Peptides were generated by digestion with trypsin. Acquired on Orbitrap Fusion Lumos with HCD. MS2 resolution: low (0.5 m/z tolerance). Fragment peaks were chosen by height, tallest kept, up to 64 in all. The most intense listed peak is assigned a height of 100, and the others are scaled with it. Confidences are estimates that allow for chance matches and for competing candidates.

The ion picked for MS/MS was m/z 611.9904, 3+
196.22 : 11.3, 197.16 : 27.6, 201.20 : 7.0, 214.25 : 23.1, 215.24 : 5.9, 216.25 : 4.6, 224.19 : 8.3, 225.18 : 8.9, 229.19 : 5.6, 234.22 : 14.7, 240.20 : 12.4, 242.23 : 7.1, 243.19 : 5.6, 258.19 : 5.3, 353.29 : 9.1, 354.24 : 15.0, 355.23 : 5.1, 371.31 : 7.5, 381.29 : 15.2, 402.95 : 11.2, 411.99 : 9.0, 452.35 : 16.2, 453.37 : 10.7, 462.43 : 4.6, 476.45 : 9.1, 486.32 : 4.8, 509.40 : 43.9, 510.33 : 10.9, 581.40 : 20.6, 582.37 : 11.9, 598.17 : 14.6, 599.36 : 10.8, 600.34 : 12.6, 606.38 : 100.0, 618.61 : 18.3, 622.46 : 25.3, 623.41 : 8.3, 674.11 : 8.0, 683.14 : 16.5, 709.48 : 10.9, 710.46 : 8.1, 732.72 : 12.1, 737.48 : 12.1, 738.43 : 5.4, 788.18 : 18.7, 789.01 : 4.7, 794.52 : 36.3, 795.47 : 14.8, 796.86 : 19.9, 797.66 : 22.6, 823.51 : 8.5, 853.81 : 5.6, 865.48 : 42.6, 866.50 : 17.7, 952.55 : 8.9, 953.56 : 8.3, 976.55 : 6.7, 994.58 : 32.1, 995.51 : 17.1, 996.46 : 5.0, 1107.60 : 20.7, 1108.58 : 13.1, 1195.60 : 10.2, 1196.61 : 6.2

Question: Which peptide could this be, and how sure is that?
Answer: QIEVEKLEAGDIGAFSK - secure, 99%

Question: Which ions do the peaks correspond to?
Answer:
234.22  y_2
381.29  y_3
452.35  y_4
509.40  y_5
622.46  y_6
737.48  y_7
794.52  y_8
865.48  y_9
994.58  y_10
1107.60  y_11
618.61  y_12 2+
732.72  y_14 2+
796.86  y_15 2+
853.81  y_16 2+
242.23  b_2
371.31  b_3
976.55  y_10-H2O
674.11  y_13-H2O 2+
788.18  y_15-H2O 2+
224.19  b_2-H2O
225.18  b_2-NH3
353.29  b_3-H2O
354.24  b_3-NH3
581.40  b_5-H2O
709.48  b_6-H2O
823.51  b_7-NH3
952.55  b_8-NH3
476.45  b_8-H2O 2+
214.25  a_2
683.14  y_13 2+ or b_13-H2O 2+
606.38  precursor-H2O 3+
355.23  b_3-NH3 isotope
510.33  y_5 isotope
623.41  y_6 isotope
738.43  y_7 isotope
795.47  y_8 isotope
866.50  y_9 isotope
995.51  y_10 isotope
1108.58  y_11 isotope